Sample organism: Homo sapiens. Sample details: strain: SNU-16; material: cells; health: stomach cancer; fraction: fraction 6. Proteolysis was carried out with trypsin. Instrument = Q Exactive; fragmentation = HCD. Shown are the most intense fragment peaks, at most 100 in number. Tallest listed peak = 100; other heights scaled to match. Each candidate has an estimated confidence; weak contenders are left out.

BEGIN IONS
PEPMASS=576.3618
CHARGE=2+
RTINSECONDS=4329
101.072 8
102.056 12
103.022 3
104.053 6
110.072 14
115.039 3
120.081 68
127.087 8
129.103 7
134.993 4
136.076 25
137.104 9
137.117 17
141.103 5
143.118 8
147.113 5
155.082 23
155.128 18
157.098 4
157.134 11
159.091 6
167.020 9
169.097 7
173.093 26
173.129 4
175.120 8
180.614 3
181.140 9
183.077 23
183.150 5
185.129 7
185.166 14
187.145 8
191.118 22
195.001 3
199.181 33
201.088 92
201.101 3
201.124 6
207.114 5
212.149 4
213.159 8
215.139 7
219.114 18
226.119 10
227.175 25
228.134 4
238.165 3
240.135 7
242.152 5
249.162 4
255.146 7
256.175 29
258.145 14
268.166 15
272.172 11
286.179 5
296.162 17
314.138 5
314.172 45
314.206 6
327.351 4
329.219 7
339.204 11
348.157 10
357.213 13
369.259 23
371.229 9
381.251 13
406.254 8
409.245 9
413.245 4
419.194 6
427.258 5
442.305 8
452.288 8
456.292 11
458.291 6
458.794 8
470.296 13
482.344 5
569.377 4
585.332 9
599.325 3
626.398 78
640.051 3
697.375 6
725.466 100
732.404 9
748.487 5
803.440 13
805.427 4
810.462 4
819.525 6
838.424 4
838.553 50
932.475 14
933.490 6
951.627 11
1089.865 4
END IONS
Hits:
  EAIIVGSIITK(+8.01) (confidence 99%)
Elemental formula: C46[13C]6H94N10[15N]2O16
Precursor error: +3.3 ppm
Intensity explained: 57%
Protein match: Bystin (BYSL, Q13895)
Position in protein: 304-314
Species: Homo sapiens
Residues whose order the peaks leave open: E1-A2
Peaks accounted for: 102.056 -> a1+; 129.103 -> VG-CO internal; 137.117 -> y1-H2O+; 155.128 -> y1+; 157.098 -> VG internal; 157.134 -> AI-CO internal; 173.093 -> a2+; 173.129 -> SI-CO internal; 183.077 -> b2-H2O+; 185.129 -> AI internal; 185.166 -> IV-CO internal; 187.145 -> IT-CO internal; 199.181 -> II-CO internal; 201.088 -> b2+; 201.124 -> SI internal; 213.159 -> IV internal; 215.139 -> IT internal; 227.175 -> II internal; 238.165 -> y2-H2O+; 240.135 -> GSI-H2O internal; 256.175 -> y2+; 258.145 -> GSI internal; 286.179 -> a3+; 296.162 -> b3-H2O+; 314.172 -> b3+; 314.206 -> SII internal; 357.213 -> IVGS internal; 369.259 -> y3+; 371.229 -> GSII internal; 409.245 -> b4-H2O+; 427.258 -> b4+; 482.344 -> y4+; 569.377 -> y5+; 626.398 -> y6+; 725.466 -> y7+; 838.553 -> y8+; 951.627 -> y9+